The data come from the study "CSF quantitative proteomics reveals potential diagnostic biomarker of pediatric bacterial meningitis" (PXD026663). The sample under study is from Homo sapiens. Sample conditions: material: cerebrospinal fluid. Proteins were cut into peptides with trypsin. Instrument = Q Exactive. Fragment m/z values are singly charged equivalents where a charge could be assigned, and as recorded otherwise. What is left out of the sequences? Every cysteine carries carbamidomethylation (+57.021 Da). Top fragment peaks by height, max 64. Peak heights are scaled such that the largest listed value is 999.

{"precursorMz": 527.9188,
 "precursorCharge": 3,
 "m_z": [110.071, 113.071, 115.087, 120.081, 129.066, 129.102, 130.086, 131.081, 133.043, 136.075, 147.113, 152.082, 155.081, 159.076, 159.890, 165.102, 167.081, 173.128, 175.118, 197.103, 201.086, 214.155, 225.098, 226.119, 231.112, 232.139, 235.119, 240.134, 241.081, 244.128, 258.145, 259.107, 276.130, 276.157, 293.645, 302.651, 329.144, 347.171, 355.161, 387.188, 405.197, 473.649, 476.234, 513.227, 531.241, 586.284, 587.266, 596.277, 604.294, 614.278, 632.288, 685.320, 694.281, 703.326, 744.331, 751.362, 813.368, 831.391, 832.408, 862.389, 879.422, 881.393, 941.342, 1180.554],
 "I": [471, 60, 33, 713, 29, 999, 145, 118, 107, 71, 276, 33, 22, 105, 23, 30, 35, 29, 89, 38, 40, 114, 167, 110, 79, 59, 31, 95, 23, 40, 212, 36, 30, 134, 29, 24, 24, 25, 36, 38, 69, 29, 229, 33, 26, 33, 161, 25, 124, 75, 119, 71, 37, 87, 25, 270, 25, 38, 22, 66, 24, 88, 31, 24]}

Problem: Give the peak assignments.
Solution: 147.11 [y1 +K], 276.16 [y2 +E], 405.20 [y3 +E], 476.23 [y4 +A], 604.29 [y5 +Q], 302.65 [y5 2+], 751.36 [y6 +F], 879.42 [y7 +Q], 1180.55 [y10 +ETA], 159.08 [b2 +AS], 531.24 [b5 +DKE], 632.29 [b6 +T], 703.33 [b7 +A], 831.39 [b8 +Q], 129.10 [y1-H2O], 130.09 [y1-NH3], 258.15 [y2-H2O], 387.19 [y3-H2O], 586.28 [y5-H2O], 587.27 [y5-NH3], 293.65 [y5-H2O 2+], 862.39 [y7-NH3], 513.23 [b5-H2O], 614.28 [b6-H2O], 685.32 [b7-H2O], 813.37 [b8-H2O], 131.08 [a2], 201.09 [int. AE], 244.13 [int. DK], 329.14 [int. QAE], 347.17 [int. AQF], 120.08 [immonium F]

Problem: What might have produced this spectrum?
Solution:
1. ASDKETAQFQAEEK (prob. 0.99)